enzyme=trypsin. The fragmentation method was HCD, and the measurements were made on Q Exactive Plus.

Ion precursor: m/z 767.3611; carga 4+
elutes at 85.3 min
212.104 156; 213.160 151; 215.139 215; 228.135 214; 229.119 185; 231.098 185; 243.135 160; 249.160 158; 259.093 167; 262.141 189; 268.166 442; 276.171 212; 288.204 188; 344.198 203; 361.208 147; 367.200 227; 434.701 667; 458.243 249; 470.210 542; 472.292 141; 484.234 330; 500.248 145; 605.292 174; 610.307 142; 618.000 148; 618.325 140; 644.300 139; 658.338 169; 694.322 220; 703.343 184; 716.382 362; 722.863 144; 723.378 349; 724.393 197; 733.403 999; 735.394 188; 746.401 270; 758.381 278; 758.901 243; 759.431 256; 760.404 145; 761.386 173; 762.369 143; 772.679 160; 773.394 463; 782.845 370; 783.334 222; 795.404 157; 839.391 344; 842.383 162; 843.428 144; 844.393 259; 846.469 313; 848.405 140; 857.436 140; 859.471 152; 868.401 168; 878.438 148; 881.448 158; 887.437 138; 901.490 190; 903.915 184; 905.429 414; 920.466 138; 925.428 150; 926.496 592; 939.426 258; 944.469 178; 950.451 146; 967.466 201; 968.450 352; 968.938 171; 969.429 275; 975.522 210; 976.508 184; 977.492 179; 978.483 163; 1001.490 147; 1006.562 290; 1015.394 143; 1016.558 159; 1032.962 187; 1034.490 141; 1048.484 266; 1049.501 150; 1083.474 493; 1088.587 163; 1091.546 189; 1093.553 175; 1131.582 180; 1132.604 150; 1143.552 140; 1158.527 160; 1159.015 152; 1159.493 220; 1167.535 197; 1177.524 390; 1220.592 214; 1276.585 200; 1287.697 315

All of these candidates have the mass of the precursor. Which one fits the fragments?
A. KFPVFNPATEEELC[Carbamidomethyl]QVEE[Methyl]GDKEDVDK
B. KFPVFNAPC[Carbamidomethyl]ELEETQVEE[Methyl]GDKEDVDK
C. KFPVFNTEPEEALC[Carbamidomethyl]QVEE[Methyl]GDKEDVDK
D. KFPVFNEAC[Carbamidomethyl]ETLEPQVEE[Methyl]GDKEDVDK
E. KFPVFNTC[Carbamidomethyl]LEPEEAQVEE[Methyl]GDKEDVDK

Answer: A
Match counts for b and y ions: 19 for A, 14 for B, 15 for C, 12 for D and 12 for E.

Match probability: 85%
Competing matches: KFPVFNPATEEELC[Carbamidomethyl]QVE[Methyl]EGDKEDVDK (prob. 5%)
What each peak is, taking the likeliest candidate:
* 733.403 = b6
* 1083.474 = y18++
* 905.429 = y8
* 1177.524 = y10
* 782.845 = y13++
* 716.382 = b6-NH3
* 839.391 = y14++
* 1048.484 = y9
* 458.243 = internal PVFN
* 367.200 = b6++
* 694.322 = y12-NH3++
* 1159.493 = y10-H2O
* 228.135 = b4-NH3++
* 276.171 = b2
* 344.198 = internal FPV
* 1276.585 = y11
* 1167.535 = b20++
* 901.490 = b8
* 262.141 = y2
* 1032.962 = y17++
* 903.915 = y15++
* 1131.582 = b10
* 1158.527 = b20-H2O++
* 1159.015 = b20-NH3++
* 361.208 = y3
* 472.292 = b4
* 848.405 = y7